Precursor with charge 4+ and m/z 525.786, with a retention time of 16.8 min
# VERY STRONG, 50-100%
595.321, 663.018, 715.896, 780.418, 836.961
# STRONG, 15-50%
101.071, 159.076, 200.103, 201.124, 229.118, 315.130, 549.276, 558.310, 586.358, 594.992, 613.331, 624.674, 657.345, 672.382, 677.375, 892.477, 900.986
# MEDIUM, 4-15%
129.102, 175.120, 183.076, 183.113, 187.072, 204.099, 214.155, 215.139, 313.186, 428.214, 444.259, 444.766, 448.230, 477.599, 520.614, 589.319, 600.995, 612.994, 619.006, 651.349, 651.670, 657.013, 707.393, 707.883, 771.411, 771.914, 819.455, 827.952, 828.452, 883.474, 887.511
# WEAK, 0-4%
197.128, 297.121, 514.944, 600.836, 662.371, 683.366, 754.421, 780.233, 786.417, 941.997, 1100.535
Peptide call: IDAQLESGDRKPIKTWSR (secure)
Mods: none; Formula: C91H150N28O29; Calculated mass: 2099.1124 Da; Matched intensity: 74%; Species: Akkermansia muciniphila; Measured neutral mass: 2099.115 Da
Annotation:
| m/z | ion |
|---|---|
| 101.071 | Imm-Q |
| 159.076 | internal-DA-CO |
| 175.120 | y1 |
| 187.072 | internal-DA |
| 200.103 | internal-AQ |
| 201.124 | a2 |
| 229.118 | b2 |
| 313.186 | internal-AQL |
| 315.130 | internal-DAQ |
| 428.214 | b4 |
| 444.259 | y7 2+ |
| 448.230 | y3 |
| 477.599 | y12 3+ |
| 520.614 | y13 3+ |
| 549.276 | y4 |
| 558.310 | y14 3+ |
| 586.358 | y9 2+ |
| 600.995 | y15 3+ |
| 624.674 | y16 3+ |
| 663.018 | y17 3+ |
| 672.382 | y11 2+ |
| 677.375 | y5 |
| 715.896 | y12 2+ |
| 771.411 | y13-H2O 2+ |
| 771.914 | y13-H2O 2+ 13C |
| 780.418 | y13 2+ |
| 827.952 | y14-H2O 2+ |
| 828.452 | y14-NH3 2+ |
| 836.961 | y14 2+ |
| 887.511 | y7 |
| 892.477 | y15-NH3 2+ |
| 900.986 | y15 2+ |

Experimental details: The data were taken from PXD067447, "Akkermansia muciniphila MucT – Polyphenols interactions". Taxon: Akkermansia muciniphila ATCC BAA-835. Sample conditions: strain: MucT (ATCC BAA-835); material: cells; medium: basal medium; treatment: vehicle control; time: 12 h. Cleaved with trypsin. The instrument was Orbitrap Exploris 480, and the fragmentation method was HCD.